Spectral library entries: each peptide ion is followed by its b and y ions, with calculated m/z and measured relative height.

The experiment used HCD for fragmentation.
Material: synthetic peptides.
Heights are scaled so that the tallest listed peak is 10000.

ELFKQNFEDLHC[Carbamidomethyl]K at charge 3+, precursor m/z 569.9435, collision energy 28
1. 147.11|1500 y1
2. 243.13|5098 b2
3. 279.15|1700 y4 2+
4. 307.14|2900 y2
5. 336.66|600 y5 2+
6. 401.18|400 y6 2+
7. 444.20|3701 y3
8. 474.72|2200 y7 2+
9. 557.29|2800 y4
10. 659.81|2100 y10 2+
11. 672.31|6802 y5
12. 733.35|10000 y11 2+
13. 760.40|1801 b6
14. 801.36|5498 y6
15. 907.47|600 b7
16. 948.42|1400 y7
17. 1062.47|500 y8

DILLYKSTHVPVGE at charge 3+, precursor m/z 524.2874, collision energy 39
1. 148.06|10000 y1
2. 205.08|7700 y2
3. 229.12|8301 b2
4. 304.15|700 y3
5. 342.20|5000 b3
6. 401.20|4500 y4
7. 455.29|1300 b4
8. 477.26|300 y9 2+
9. 500.27|600 y5
10. 536.30|2300 b9 2+
11. 585.83|300 b10 2+
12. 634.36|100 b11 2+
13. 637.33|100 y6
14. 833.48|300 b7
15. 934.52|700 b8
16. 953.51|400 y9
17. 1071.58|700 b9
18. 1116.57|100 y10
19. 1170.65|600 b10

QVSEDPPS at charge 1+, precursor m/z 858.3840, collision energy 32
1. 203.10|1899 y2
2. 228.13|600 b2
3. 300.16|10000 y3
4. 315.17|200 b3
5. 415.18|600 y4
6. 559.24|300 b5
7. 656.29|200 b6

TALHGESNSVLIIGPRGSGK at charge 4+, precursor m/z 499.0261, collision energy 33
1. 147.11|500 y1
2. 173.09|800 b2
3. 204.13|100 y2
4. 301.17|100 y6 2+
5. 329.69|1200 y7 2+
6. 348.19|100 y4
7. 386.23|5698 y8 2+
8. 395.24|400 y12 3+
9. 405.69|300 b8 2+
10. 423.24|800 b4
11. 442.77|3899 y9 2+
12. 449.21|500 b9 2+
13. 480.26|500 b5
14. 499.31|6401 y10 2+
15. 548.85|700 y11 2+
16. 592.36|400 y12 2+
17. 601.34|1500 y6
18. 609.30|1000 b6
19. 658.36|7798 y7
20. 696.33|900 b7
21. 771.45|10000 y8
22. 810.37|1200 b8
23. 884.53|1500 y9
24. 897.41|2300 b9
25. 996.47|300 b10
26. 997.62|300 y10

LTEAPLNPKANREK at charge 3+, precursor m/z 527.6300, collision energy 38
1. 147.11|600 y1
2. 215.14|2400 b2
3. 276.16|100 y2
4. 344.18|300 b3
5. 373.22|500 y6 2+
6. 415.22|300 b4
7. 421.75|2600 y7 2+
8. 432.26|300 y3
9. 478.77|3000 y8 2+
10. 512.27|200 b5
11. 518.30|100 b10 2+
12. 535.31|1000 y9 2+
13. 546.30|900 y4
14. 575.32|1801 b11 2+
15. 583.84|9399 y10 2+
16. 617.34|2700 y5
17. 619.35|3899 y11 2+
18. 683.88|1500 y12 2+
19. 734.40|1400 y13 2+
20. 739.40|200 b7
21. 745.43|1000 y6
22. 842.48|10000 y7
23. 956.53|2900 y8
24. 1069.61|1200 y9
25. 1149.63|300 b11
26. 1166.66|1600 y10
27. 1237.70|300 y11

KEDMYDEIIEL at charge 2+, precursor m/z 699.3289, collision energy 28
1. 132.10|2097 y1
2. 261.14|2742 y2
3. 373.17|161 b3
4. 374.23|1290 y3
5. 456.18|645 b7 2+
6. 504.21|484 b4
7. 512.72|806 b8 2+
8. 569.26|484 b9 2+
9. 633.78|323 b10 2+
10. 667.28|806 b5
11. 782.30|806 b6
12. 911.35|4355 b7
13. 1024.43|10000 b8
14. 1137.51|5322 b9
15. 1266.56|1129 b10

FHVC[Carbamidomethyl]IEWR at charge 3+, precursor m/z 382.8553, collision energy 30
1. 175.12|4199 y1
2. 285.13|8301 b2
3. 361.20|10000 y2
4. 384.20|7002 b3
5. 490.24|6299 y3
6. 544.23|4500 b4
7. 603.32|1100 y4
8. 657.32|400 b5

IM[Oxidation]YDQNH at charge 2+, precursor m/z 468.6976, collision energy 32
1. 156.08|7900 y1
2. 261.13|2100 b2
3. 270.12|4399 y2
4. 398.18|1500 y3
5. 412.16|1100 y6 2+
6. 513.21|5000 y4
7. 676.27|10000 y5
8. 823.30|5200 y6

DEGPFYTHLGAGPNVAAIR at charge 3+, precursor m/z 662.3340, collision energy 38
1. 175.12|3101 y1
2. 245.08|3501 b2
3. 288.20|500 y2
4. 302.10|800 b3
5. 359.24|1600 y3
6. 370.72|600 y7 2+
7. 430.28|4099 y4
8. 529.35|1600 y5
9. 588.34|1100 y12 2+
10. 638.86|200 y13 2+
11. 643.39|1600 y6
12. 720.39|300 y14 2+
13. 740.44|1899 y7
14. 793.93|400 y15 2+
15. 797.46|3000 y8
16. 868.50|1600 y9
17. 870.96|200 y17 2+
18. 925.52|10000 y10
19. 1038.61|4800 y11
20. 1175.66|1600 y12
21. 1276.71|900 y13

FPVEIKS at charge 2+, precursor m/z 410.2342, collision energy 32
1. 106.05|2000 y1
2. 234.14|4299 y2
3. 245.13|1600 b2
4. 336.70|10000 y6 2+
5. 344.20|400 b3
6. 347.23|2500 y3
7. 473.24|2100 b4
8. 476.27|3000 y4
9. 575.34|4099 y5
10. 586.32|400 b5
11. 672.39|2600 y6

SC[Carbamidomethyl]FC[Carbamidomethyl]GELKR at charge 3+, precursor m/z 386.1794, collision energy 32
1. 175.12|6602 y1
2. 208.65|1300 y3 2+
3. 248.07|2200 b2
4. 301.68|2000 y5 2+
5. 303.21|2800 y2
6. 381.70|7700 y6 2+
7. 395.14|100 b3
8. 416.30|3799 y3
9. 455.23|2100 y7 2+
10. 535.25|400 y8 2+
11. 545.34|1200 y4
12. 602.36|10000 y5
13. 762.39|5698 y6
14. 909.46|400 y7

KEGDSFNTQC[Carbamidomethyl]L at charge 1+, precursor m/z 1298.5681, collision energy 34
1. 132.10|400 y1
2. 258.14|1400 b2
3. 292.13|4800 y2
4. 315.17|800 b3
5. 420.19|2500 y3
6. 430.19|6299 b4
7. 517.23|2800 b5
8. 635.28|1100 y5
9. 664.29|8999 b6
10. 778.34|10000 b7
11. 869.38|900 y7
12. 879.38|6699 b8
13. 1007.44|7300 b9
14. 1041.43|500 y9
15. 1167.47|2700 b10
16. 1170.47|600 y10

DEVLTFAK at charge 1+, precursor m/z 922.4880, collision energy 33
1. 147.11|2100 y1
2. 218.15|3000 y2
3. 245.08|8599 b2
4. 344.15|10000 b3
5. 365.22|5298 y3
6. 457.23|2400 b4
7. 466.27|5698 y4
8. 558.28|2400 b5
9. 579.35|2500 y5
10. 678.42|900 y6
11. 705.35|300 b6
12. 776.38|400 b7
13. 807.46|500 y7